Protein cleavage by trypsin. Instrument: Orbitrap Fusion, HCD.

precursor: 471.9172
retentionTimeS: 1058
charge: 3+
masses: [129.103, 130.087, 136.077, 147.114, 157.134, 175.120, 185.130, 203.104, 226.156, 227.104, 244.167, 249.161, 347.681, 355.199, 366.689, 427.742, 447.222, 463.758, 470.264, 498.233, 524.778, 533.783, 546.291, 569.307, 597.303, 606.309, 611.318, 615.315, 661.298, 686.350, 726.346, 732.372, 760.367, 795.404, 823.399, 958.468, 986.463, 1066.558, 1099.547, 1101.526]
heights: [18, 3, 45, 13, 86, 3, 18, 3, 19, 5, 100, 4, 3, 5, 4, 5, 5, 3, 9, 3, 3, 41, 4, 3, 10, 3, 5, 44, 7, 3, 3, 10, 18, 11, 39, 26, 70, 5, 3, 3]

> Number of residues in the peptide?
Peptide length = 12 residues.

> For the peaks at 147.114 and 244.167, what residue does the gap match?
The difference is 97.053, which corresponds to proline (P), residue mass 97.053.

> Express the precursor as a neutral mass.
From (m/z − 1.00728) × 3 we get 1412.730 Da.

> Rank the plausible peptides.
* AIYPDREVPEPK - 99%

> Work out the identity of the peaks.
244.167 y2, 157.134 a2, 136.077 immonium Y, 615.315 y10++, 533.783 y9++, 226.156 y2-H2O, 185.130 b2, 129.103 y1-H2O, 147.114 y1, 597.303 int(PDREV), 470.264 y4, 1066.558 y9, 427.742 y7++, 227.104 int(PE), 355.199 y3-H2O, 524.778 y9-H2O++, 130.087 y1-NH3, 606.309 y10-H2O++, 498.233 int(PDRE)

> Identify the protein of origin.
Hemerythrin HHE cation binding domain protein (KsCSTR_40340, Q1Q7N9, Kuenenia stuttgartiensis), residues 64 to 75.

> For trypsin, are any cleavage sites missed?
Yes: after R6 (1 in all).

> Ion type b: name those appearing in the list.
b2.

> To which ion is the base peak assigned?
m/z 244.167, ion y2, the last 2 residues (PK), charge 1+.